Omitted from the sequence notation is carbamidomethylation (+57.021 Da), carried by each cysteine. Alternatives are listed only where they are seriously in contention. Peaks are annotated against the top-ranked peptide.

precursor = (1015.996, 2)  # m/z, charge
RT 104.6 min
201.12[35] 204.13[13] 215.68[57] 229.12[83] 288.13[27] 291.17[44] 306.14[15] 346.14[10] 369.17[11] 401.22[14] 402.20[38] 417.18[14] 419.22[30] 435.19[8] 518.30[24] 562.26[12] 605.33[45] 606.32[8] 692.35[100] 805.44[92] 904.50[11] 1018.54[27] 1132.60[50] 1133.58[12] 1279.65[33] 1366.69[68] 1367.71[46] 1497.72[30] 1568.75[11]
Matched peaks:
* 204.13 = y2+
* 291.17 = y3+
* 419.22 = y4+
* 518.30 = y5+
* 605.33 = y6+
* 692.35 = y7+
* 805.44 = y8+
* 904.50 = y9+
* 1018.54 = y10+
* 1132.60 = y11+
* 1279.65 = y12+
* 1366.69 = y13+
* 1497.72 = y14+
* 1568.75 = y15+
* 229.12 = b2+
* 401.22 = y4-H2O+
* 402.20 = y4-NH3+
* 201.12 = a2+
* 288.13 = FSA-H2O internal
* 306.14 = FSA internal
* 435.19 = EFSA internal
Putative IDs:
1. VEFSAMSFNNVLSSVQSGK: near certain
Modified residues: none | Share of listed intensity explained: 82% | Bond coverage: 15 of 18 | Neutral mass: 2029.977 Da | Residues whose order the peaks leave open: V1-E2, F3-S4, G18-K19

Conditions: Species of origin: Streptococcus mutans serotype C. Enzyme: trypsin. The mass spectrometer was Q Exactive HF.